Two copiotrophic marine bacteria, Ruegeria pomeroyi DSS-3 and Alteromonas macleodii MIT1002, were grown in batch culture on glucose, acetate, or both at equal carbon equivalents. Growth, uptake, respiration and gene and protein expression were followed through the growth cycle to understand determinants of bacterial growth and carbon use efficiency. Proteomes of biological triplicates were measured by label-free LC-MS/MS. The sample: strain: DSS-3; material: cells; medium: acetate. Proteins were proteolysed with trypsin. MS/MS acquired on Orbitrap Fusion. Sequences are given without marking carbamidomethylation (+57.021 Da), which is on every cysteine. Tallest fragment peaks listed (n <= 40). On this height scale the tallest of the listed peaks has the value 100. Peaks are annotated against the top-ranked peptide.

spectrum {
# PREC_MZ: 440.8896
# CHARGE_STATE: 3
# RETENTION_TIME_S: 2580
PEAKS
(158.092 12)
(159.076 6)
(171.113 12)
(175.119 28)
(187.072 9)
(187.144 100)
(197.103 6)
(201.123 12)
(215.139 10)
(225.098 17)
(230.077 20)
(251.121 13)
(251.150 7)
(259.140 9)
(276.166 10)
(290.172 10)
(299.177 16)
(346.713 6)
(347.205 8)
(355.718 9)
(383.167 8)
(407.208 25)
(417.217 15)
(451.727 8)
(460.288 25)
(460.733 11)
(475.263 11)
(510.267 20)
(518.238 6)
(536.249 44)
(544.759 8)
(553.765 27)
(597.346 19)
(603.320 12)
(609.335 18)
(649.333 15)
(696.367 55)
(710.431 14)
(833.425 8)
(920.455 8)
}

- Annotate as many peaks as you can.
  - y1+ +R, 175.12
- y2+ +T, 276.17
- y3+ +A, 347.21
- y4+ +Y, 510.27
- y5+ +V, 609.34
- y6+ +S, 696.37
- y7+ +H, 833.43
- y7++, 417.22
- y8+ +S, 920.46
- y8++, 460.73
- y10++ +GE, 553.77
- b2+ +TL, 215.14
- y1-NH3+, 158.09
- y2-NH3+, 259.14
- y8-H2O++, 451.73
- y10-H2O++, 544.76
- a2+, 187.14
- internal-GE-CO, 159.08
- internal-LG, 171.11
- internal-GE, 187.07
- internal-SH-CO, 197.10
- internal-SH, 225.10

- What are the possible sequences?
  TLGESHSVYATR
Estimated confidence: 99%
Likely interfering peptide: GGDLEMTR (2+, m/z 439.71): b3+ 230.08, y3+ 407.21, y4+ 536.25, y5+ 649.33